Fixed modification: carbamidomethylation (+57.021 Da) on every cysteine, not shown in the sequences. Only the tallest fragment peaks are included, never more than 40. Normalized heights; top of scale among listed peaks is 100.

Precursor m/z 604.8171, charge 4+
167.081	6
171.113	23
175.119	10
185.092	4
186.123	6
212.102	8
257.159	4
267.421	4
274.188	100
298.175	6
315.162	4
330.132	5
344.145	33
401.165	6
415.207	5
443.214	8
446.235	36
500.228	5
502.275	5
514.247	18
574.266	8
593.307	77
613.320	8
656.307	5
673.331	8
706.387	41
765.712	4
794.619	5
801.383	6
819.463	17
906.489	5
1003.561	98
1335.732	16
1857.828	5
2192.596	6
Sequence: AVLDDVPNFTNVQPSLLFGDVR (0.99)
Mods: none; Formula: C109H170N28O34; Theoretical neutral mass: 2415.2434 Da; Bonds covered: 11 of 21; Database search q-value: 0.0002; Neutral mass: 2415.239 Da; Order not fixed by the main ion series: A1-V2, L3-D5, P7-Q13, G19-D20
Identified fragments: {"y(1)": 175.119, "y(2)": 274.188, "y(4)": 446.235, "y(5)": 593.307, "y(6)": 706.387, "y(7)": 819.463, "y(8)": 906.489, "y(9)": 1003.561, "y(9) 2+": 502.275, "b(2)": 171.113, "b(5)": 514.247, "b(6)": 613.320, "y(2)-NH3": 257.159, "internal-PS-H2O": 167.081, "internal-PS": 185.092, "internal-PN": 212.102, "internal-PSL": 298.175, "internal-DDV": 330.132, "internal-LDD": 344.145, "internal-VLDD": 443.214, "internal-PNFTNV": 673.331}

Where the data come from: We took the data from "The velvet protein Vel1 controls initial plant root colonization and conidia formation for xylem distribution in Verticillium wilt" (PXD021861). Sampled organism(s): Verticillium dahliae JR2. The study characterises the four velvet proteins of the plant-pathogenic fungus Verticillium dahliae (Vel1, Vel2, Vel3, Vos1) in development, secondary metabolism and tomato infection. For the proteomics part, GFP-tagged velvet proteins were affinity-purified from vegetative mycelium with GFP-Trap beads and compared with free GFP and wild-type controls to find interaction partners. Sample details: strain: JR2; material: mycelium; medium: potato dextrose medium; time: 72 h growth; extract: GFP-Trap affinity pull-down. The digest was prepared with trypsin. The spectra were recorded on Q Exactive HF. Fragments with a clear isotope pattern were recalculated as singly charged ions.